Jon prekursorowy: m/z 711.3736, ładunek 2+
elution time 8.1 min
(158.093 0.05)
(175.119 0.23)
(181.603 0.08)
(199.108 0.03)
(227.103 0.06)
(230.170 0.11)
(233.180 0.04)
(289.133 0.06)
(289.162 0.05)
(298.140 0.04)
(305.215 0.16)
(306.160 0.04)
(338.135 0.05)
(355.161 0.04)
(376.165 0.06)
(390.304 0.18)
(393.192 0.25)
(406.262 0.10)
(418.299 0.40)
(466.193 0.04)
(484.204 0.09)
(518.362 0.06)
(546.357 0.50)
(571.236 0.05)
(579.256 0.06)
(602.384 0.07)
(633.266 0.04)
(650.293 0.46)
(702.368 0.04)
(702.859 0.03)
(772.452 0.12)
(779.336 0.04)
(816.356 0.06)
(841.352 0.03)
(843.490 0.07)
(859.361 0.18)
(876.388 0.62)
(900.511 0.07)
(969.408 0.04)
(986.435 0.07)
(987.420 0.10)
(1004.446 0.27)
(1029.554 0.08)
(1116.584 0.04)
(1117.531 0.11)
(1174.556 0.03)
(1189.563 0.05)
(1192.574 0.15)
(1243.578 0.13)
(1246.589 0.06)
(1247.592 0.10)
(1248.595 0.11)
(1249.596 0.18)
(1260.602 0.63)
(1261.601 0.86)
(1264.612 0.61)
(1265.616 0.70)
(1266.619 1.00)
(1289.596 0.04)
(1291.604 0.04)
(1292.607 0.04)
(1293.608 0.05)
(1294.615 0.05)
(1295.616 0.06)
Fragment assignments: 175.12 -> y1 +R | 306.16 -> y2 +M | 393.19 -> y3 +S | 579.26 -> y5 +GE | 650.29 -> y6 +A | 779.34 -> y7 +E | 876.39 -> y8 +P | 1004.45 -> y9 +Q | 418.30 -> b1 +[+304.2071]-L | 546.36 -> b2 +Q | 772.45 -> b4 +PE | 843.49 -> b5 +A | 900.51 -> b6 +G | 1029.55 -> b7 +E | 1116.58 -> b8 +S | 158.09 -> y1-NH3 | 289.13 -> y2-NH3 | 376.17 -> y3-NH3 | 633.27 -> y6-NH3 | 859.36 -> y8-NH3 | 986.44 -> y9-H2O | 987.42 -> y9-NH3 | 390.30 -> a1 | 518.36 -> a2 | 702.37 -> parent-H2O(2+) | 702.86 -> parent-NH3(2+) | 199.11 -> internal PE-CO | 227.10 -> internal PE | 298.14 -> internal PEA | 355.16 -> internal QPE | 484.20 -> internal PEAGE | 571.24 -> internal PEAGES | 305.22 -> tag ion
Call: [+304.2071]-LQPEAGESMR
Confidence: confident, 99%
PTMs: a TMTpro tag on the N-terminus
Error: +1.5 ppm
Intensity explained: 45%
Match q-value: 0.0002
Precursor neutral mass: 1420.733 Da
Residues whose order the peaks leave open: none

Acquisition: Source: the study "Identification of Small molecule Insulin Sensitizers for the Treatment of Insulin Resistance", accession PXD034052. Derived from Mus musculus. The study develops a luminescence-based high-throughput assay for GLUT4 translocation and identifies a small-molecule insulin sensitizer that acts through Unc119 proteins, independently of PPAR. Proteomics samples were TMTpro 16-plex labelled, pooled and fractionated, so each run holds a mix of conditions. Cleavage enzyme: trypsin. The mass spectrometer used was Orbitrap Eclipse, with HCD as the fragmentation method.